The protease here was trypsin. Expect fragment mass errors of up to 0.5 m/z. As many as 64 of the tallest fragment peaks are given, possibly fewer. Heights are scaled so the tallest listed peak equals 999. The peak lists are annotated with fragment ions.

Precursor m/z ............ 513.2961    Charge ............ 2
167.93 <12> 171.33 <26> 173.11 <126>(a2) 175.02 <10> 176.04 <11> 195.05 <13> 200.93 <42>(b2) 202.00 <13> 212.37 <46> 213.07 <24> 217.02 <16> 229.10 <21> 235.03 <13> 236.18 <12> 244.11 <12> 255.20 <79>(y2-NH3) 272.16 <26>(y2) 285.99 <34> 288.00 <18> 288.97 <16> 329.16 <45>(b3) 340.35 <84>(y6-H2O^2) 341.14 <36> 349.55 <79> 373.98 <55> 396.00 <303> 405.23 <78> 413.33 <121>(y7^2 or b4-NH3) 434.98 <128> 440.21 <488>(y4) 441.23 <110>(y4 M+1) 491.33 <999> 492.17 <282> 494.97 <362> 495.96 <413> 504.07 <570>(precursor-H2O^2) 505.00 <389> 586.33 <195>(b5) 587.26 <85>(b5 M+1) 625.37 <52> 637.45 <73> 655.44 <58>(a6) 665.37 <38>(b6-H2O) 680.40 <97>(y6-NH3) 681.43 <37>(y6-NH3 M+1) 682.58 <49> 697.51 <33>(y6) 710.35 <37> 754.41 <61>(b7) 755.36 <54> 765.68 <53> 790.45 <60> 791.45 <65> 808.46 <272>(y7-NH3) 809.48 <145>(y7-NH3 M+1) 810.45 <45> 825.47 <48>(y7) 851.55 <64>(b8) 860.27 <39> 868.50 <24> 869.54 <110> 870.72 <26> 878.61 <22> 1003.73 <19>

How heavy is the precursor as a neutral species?
The calculation (m/z − 1.00728) × 2 returns 1024.578 Da.

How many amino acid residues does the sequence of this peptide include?
9 residues in total.

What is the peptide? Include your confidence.
TVQTRPAPR, probability 95%

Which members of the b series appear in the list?
b2, b3, b5, b7 and b8.

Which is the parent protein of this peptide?
Spindle and centriole-associated protein 1 (SPICE1, Q8N0Z3), residues 557 to 565.